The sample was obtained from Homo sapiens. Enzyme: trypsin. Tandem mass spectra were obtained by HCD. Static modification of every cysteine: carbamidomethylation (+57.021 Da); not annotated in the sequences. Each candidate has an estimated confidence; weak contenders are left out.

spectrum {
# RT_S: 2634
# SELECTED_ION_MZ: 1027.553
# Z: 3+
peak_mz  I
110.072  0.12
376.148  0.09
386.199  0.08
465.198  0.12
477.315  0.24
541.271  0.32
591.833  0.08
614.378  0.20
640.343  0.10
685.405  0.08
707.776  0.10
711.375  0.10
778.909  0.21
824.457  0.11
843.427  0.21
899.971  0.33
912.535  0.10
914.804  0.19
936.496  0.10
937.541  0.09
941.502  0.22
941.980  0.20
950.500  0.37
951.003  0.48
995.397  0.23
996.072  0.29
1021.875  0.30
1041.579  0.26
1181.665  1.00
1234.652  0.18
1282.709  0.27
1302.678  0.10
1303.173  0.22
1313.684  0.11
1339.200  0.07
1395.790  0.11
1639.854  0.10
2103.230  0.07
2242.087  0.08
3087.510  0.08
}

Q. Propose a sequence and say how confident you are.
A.
#1 LLLHHANIESANKDELTPFLLAVHEQK [0.99]

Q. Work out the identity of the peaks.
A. {"110.072": "imm H", "386.199": "y3-H2O", "477.315": "b4", "541.271": "y4", "614.378": "b5", "640.343": "y5", "685.405": "b6", "711.375": "y6", "778.909": "b14^2", "824.457": "y7", "843.427": "b15^2", "899.971": "b16^2", "912.535": "b8", "937.541": "y8", "941.502": "y16^2", "941.980": "b17-NH3^2", "950.500": "b17^2", "951.003": "b17^2+i", "1021.875": "precursor-NH3^3", "1041.579": "b9", "1181.665": "y10", "1282.709": "y11", "1302.678": "y23^2", "1303.173": "y23^2+i", "1313.684": "b12", "1339.200": "b24^2", "1395.790": "y12", "1639.854": "y14"}

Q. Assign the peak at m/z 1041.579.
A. m/z 1041.579 is b9: the first 9 residues (LLLHHANIE), charge 1+.

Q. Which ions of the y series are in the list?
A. y4, y5, y6, y7, y8, y10, y11, y12, y14, y16 and y23.

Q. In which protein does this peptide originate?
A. Putative ankyrin repeat domain-containing protein 26-like protein (ANKRD26P1, Q6NSI1), residues 168 to 194.

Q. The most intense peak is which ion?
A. m/z 1181.665 corresponds to y10, i.e. the last 10 residues (PFLLAVHEQK), charge 1+.